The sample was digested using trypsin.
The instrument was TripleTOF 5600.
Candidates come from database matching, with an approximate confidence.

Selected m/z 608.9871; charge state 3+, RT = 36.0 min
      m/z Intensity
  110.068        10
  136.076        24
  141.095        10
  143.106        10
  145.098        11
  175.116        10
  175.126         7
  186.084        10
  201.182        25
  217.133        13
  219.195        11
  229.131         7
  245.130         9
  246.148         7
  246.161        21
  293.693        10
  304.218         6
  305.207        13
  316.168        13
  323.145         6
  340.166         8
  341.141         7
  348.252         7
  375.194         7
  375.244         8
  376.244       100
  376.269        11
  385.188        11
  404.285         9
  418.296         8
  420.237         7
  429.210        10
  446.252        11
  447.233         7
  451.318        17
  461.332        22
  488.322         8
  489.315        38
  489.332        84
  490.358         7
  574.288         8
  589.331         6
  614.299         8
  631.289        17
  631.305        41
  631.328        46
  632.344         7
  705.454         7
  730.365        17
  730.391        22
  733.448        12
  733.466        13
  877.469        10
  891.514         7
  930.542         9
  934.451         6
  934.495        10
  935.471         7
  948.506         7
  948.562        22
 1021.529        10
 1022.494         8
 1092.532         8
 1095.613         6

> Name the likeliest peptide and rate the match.
[+304.2054]-ALPFASGFVGQAEAR
Match confidence: high
Competing matches: n/a

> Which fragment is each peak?
175.116 is y1, 186.084 is internal-GQ, 217.133 is internal-PF-CO, 229.131 is y2-NH3, 245.130 is internal-PF, 246.161 is y2, 305.207 is intact tag, 316.168 is y6 2+, 348.252 is a1, 375.194 is y3, 376.244 is b1, 429.210 is y4-NH3, 446.252 is y4, 461.332 is a2, 489.332 is b2, 574.288 is y5, 614.299 is y6-NH3, 631.305 is y6, 705.454 is a4, 730.391 is y7, 733.448 is b4, 877.469 is y8, 891.514 is b6, 930.542 is b7-H2O, 934.495 is y9, 948.562 is b7, 1021.529 is y10, 1092.532 is y11, 1095.613 is b8

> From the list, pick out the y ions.
y1, y2, y3, y4, y5, y6, y7, y8, y9, y10 and y11.

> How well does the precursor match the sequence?
m/z (calc) = 609.0018; error = -24.2 ppm.

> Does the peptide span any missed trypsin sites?
No, none.